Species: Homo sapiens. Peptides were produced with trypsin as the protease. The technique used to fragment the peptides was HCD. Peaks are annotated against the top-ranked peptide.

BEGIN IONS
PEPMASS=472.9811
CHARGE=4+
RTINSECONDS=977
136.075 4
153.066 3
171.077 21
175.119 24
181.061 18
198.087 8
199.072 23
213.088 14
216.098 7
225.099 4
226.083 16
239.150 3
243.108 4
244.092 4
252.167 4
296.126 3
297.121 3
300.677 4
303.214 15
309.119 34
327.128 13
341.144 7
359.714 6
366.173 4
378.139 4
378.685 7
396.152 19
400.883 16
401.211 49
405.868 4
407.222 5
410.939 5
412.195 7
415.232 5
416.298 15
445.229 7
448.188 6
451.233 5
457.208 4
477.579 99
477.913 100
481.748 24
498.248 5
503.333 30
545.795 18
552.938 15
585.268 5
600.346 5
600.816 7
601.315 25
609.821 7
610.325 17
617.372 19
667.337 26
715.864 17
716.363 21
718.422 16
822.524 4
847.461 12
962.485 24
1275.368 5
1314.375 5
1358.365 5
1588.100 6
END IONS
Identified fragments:
  175.119 y1 +R
  303.214 y2 +K
  416.298 y3 +I
  503.333 y4 +S
  252.167 y4^2
  617.372 y5 +N
  718.422 y6 +T
  359.714 y6^2
  847.461 y7 +E
  962.485 y8 +D
  481.748 y8^2
  545.795 y9^2 +K
  609.821 y10^2 +Q
  667.337 y11^2 +D
  445.229 y11^3
  715.864 y12^2 +P
  477.579 y12^3
  600.346 y5-NH3
  300.677 y5-NH3^2
  415.232 y7-H2O^2
  600.816 y10-H2O^2
  601.315 y10-NH3^2
  199.072 b2-H2O
  327.128 b3-H2O
  198.087 int(SQ-H2O)
  213.088 int(PD)
  216.098 int(SQ)
  243.108 int(QN)
  244.092 int(DQ)
  341.144 int(PDQ)
  477.913 y12^3+i
  716.363 y12^2+i
Sequences that fit:
- ESQNPDQKDETNSIKR (99%)
Molecular formula: C75H125N25O32; Calculated mass: 1887.8922 Da; Explained intensity: 66%; From protein: MAX gene-associated protein (MGA, Q8IWI9); Location: 1971-1986; Protein's organism: Homo sapiens; Neutral mass: 1887.895 Da; Residues the ladder does not order: E1-N4